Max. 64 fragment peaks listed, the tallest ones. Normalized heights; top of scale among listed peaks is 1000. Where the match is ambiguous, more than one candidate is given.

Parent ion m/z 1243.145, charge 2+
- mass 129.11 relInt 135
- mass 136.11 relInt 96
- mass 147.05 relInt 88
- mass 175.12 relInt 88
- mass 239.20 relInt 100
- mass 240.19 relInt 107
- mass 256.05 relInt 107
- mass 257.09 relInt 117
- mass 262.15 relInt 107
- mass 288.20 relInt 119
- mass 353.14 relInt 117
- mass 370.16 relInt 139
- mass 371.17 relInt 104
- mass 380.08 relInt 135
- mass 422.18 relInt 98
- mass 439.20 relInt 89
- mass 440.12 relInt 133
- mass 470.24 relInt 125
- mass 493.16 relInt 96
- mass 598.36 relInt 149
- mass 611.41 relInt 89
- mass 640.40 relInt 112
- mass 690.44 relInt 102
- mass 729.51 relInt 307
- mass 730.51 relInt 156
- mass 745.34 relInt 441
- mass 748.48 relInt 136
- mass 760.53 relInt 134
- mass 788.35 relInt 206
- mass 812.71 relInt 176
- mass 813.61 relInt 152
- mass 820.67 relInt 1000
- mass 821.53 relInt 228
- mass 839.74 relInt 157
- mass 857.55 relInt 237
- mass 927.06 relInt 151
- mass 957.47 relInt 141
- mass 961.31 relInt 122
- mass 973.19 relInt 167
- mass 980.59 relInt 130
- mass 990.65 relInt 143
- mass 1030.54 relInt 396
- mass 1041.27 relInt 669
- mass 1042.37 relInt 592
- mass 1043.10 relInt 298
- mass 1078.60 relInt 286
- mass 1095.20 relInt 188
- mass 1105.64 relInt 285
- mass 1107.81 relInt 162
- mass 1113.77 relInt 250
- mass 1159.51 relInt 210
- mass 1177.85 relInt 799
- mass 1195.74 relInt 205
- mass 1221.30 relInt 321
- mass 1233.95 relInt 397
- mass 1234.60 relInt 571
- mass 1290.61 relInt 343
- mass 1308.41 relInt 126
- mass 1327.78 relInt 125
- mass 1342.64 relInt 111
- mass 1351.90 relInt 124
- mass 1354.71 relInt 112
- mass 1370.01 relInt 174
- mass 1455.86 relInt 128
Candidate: TLDRSGDLGDMEPLKGAPLMQKI
Assignment confidence: very likely, 90%
Formula: C106H181N29O35S2
Theoretical neutral mass: 2484.2716 Da
Share of listed intensity explained: 31%
Backbone bonds with an ion: 8 of 22
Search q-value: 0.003
Source protein: Catenin delta-1 (Ctnnd1, P30999)
Protein positions: 916-938
Organism: Mus musculus
Precursor neutral mass: 2484.275 Da
Order taken from the database: T1-D3, R4-D7, L8-D10, M11-E12, P13-K15, G16-A17, P18-Q21
Peaks accounted for: 598.36 y11²⁺; 729.51 y6; 730.51 y6 13C; 745.34 b7; 857.55 y8; 1030.54 b10; 1078.60 y20²⁺; 1113.77 b21²⁺; 1177.85 b22²⁺; 1195.74 y11; 1234.60 p-H2O²⁺; 1290.61 b12; 1455.86 y13

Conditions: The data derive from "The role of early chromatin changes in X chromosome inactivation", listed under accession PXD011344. The sample was sourced from Mus musculus. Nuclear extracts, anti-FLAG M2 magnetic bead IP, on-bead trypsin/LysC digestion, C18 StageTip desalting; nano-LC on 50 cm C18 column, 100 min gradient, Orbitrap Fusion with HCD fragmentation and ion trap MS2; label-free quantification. Sample conditions: strain: TX1072 female embryonic stem cell line or derived clone; material: embryonic stem cell nuclear extract; extract: anti-FLAG immunoprecipitation, on-bead digest. Protease: trypsin. The fragmentation method was HCD, and the measurements were made on Orbitrap Fusion. Fragment m/z values are accurate only to about 0.5.